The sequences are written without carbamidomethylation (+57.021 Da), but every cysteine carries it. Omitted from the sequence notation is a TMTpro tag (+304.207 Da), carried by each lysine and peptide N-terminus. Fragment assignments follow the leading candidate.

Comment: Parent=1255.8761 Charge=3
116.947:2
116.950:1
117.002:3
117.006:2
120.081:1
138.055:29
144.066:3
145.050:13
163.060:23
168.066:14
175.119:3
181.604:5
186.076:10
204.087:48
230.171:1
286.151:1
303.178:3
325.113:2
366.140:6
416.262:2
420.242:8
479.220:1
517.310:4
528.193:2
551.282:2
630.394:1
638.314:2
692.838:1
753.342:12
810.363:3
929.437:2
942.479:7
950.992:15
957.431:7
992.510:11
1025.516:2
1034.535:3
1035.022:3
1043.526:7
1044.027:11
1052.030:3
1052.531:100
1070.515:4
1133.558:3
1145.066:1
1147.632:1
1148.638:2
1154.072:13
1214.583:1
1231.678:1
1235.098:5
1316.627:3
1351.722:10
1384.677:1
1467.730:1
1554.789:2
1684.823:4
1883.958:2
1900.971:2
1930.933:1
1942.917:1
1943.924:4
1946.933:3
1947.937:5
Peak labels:
m/z 175.12: y1 +R
m/z 303.18: y2 +Q
m/z 416.26: y3 +I
m/z 517.31: y4 +T
m/z 630.39: y5 +L
m/z 1148.64: y10
m/z 420.24: b1 +D
m/z 551.28: b2 +M
m/z 638.31: b3 +S
m/z 753.34: b4 +D
m/z 810.36: b5 +G
m/z 957.43: b6 +F
m/z 1070.52: b7 +I
m/z 1384.68: b10 +SNL
m/z 286.15: y2-NH3
m/z 929.44: a6
m/z 138.06: ox HexNAc fragment
m/z 144.07: ox HexNAc fragment
m/z 168.07: ox HexNAc-2H2O
m/z 186.08: ox HexNAc-H2O
m/z 204.09: ox HexNAc
m/z 366.14: ox HexHexNAc
m/z 528.19: ox Hex2HexNAc
m/z 950.99: Y0(2+)
m/z 1052.53: Y1(2+)
m/z 1154.07: Y2(2+)
m/z 1235.10: Y3(2+)
m/z 1900.97: Y0
m/z 120.08: imm(F)
Proposed sequence: DMSDGFISN(HexNAc2Hex9)LTIQR, highly likely, 90%
Modified residues: an N-glycan of composition HexNAc2Hex9 on N9
Chemical formula: C145[13C]7H250N22[15N]2O82S
Calculated mass: 3764.6027 Da
Precursor error: +1.0 ppm
Matched intensity: 68%
Protein: Prolyl 4-hydroxylase subunit alpha-1 (P4ha1, Q60715)
Organism: Mus musculus
Precursor neutral mass: 3764.606 Da
Residues the ladder does not order: S8-N9

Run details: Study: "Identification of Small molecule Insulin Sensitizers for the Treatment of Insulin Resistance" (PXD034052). The sample under study is from Mus musculus. The study develops a luminescence-based high-throughput assay for GLUT4 translocation and identifies a small-molecule insulin sensitizer that acts through Unc119 proteins, independently of PPAR. Proteomics samples were TMTpro 16-plex labelled, pooled and fractionated, so each run holds a mix of conditions. Reduction, alkylation, SP3 cleanup, trypsin/Lys-C digestion, TMTpro-16plex labelling, pooling, basic pH reverse-phase fractionation (24 fractions, 12 analysed), stage-tip desalting, LC-MS/MS on Orbitrap Eclipse. Sample conditions: multiplex: pooled TMTpro-16plex channels of mixed experimental conditions. Proteolysis was carried out with trypsin. Spectra were acquired by HCD fragmentation; the instrument was Orbitrap Eclipse.